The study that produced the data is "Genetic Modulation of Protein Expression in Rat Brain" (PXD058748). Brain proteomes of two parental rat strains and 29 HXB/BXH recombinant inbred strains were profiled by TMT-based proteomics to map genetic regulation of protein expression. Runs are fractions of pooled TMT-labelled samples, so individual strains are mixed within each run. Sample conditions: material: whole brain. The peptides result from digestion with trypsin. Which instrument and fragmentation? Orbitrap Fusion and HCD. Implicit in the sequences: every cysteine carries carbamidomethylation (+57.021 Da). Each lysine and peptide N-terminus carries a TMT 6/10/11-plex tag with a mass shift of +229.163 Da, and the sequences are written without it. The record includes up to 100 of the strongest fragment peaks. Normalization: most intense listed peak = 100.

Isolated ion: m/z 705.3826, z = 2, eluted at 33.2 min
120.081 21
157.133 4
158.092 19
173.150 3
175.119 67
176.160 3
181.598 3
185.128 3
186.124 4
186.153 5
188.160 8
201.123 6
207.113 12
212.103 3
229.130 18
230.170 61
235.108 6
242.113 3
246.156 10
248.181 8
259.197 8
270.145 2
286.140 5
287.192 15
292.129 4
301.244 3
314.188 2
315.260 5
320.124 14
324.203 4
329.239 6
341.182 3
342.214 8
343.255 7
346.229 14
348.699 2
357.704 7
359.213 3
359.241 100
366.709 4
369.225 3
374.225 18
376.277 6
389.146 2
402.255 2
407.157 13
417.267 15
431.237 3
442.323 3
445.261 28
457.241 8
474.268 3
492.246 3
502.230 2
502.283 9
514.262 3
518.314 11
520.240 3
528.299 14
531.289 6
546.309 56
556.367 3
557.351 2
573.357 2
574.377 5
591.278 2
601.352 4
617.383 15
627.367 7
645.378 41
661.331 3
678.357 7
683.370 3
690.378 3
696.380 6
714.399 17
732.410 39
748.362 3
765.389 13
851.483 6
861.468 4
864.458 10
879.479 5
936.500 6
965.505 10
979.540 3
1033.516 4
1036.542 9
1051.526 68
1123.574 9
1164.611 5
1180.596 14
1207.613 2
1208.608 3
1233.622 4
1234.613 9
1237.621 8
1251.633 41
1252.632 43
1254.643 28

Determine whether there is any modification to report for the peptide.
No reportable modification.

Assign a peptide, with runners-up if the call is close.
1) GSATVSFGDLAR, 0.99

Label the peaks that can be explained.
F immonium: 120.081
int(LA-28): 157.133
y1-17: 158.092
y1: 175.119
int(LA): 185.128
int(TV): 201.123
int(SF-28): 207.113
y2-17: 229.130
whole tag: 230.170
int(SF): 235.108
y2: 246.156
a1: 259.197
int(GDL): 286.140
b1: 287.192
int(SFG): 292.129
int(FGD): 320.124
y3-17: 342.214
a2: 346.229
y3: 359.241
b2: 374.225
int(SFGD): 407.157
a3: 417.267
b3: 445.261
y4-17: 457.241
y4: 474.268
y5-17: 514.262
a4: 518.314
b4-18: 528.299
y5: 531.289
b4: 546.309
a5: 617.383
b5-18: 627.367
b5: 645.378
y6-17: 661.331
y6: 678.357
prec-18^2: 696.380
b6-18: 714.399
b6: 732.410
y7-17: 748.362
y7: 765.389
a7: 851.483
b7-18: 861.468
y8: 864.458
b7: 879.479
b8: 936.500
y9: 965.505
b9-18: 1033.516
y10: 1036.542
b9: 1051.526
y11: 1123.574
b10: 1164.611

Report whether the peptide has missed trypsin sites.
No missed sites.

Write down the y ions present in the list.
y1, y2, y3, y4, y5, y6, y7, y8, y9, y10 and y11.

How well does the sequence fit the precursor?
Expected m/z 705.3829; deviation -0.5 ppm.